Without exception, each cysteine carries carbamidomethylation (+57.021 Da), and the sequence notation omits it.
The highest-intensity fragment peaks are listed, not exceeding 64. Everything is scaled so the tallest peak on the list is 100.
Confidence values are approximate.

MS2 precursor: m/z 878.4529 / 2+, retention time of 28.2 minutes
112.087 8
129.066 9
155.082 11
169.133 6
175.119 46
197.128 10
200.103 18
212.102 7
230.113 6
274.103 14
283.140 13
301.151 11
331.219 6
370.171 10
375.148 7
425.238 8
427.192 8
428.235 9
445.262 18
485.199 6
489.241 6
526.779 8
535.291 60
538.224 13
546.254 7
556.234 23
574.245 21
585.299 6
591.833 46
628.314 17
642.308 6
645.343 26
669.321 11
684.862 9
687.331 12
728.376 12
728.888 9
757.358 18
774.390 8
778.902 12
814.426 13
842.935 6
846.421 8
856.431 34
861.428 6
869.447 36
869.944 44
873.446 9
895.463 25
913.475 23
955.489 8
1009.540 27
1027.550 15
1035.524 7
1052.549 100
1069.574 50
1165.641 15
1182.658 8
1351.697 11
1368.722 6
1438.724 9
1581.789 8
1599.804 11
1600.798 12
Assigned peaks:
y9-17	1052.549
y9^2	535.291
y9	1069.574
y10^2	591.833
y1	175.119
precursor-17^2	869.944
precursor-18^2	869.447
y7-17	856.431
y5	645.343
b7-18	556.234
b7	574.245
y3	445.262
y6-17	757.358
b3	200.103
y5-17	628.314
y10-17	1165.641
internal-SGE	274.103
y15^2	814.426
b4-18	283.140
y14^2	778.902
b8	687.331
y13^2	728.376
y12-17	1351.697
b8-18	669.321
b4	301.151
b5-18	370.171
internal-PV	197.128
y13-17	1438.724
y3-17	428.235
b2	129.066
y12^2	684.862
y7	873.446
y10	1182.658
y8-17	955.489
y6	774.390
Imm-R-17	112.087
b16	1581.789
y9-17^2	526.779
b6-18	427.192
internal-PVVE	425.238
internal-TSGE	375.148
a7	546.254
internal-GAT-18	212.102
y12	1368.722
internal-PV-28	169.133
y16^2	842.935
internal-GAT	230.113
y2	331.219
ID: AGATSGELPVVEAENRR (very strong)
Mass error: +0.1 ppm
Cleavages seen: 13 of 16
Observed mass: 1754.891 Da
Order not shown by the fragments: G6-E7, P9-V10, A13-E14

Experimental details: The sample: run type: standard. Fragmented by HCD. Origin: chemical peptide synthesis.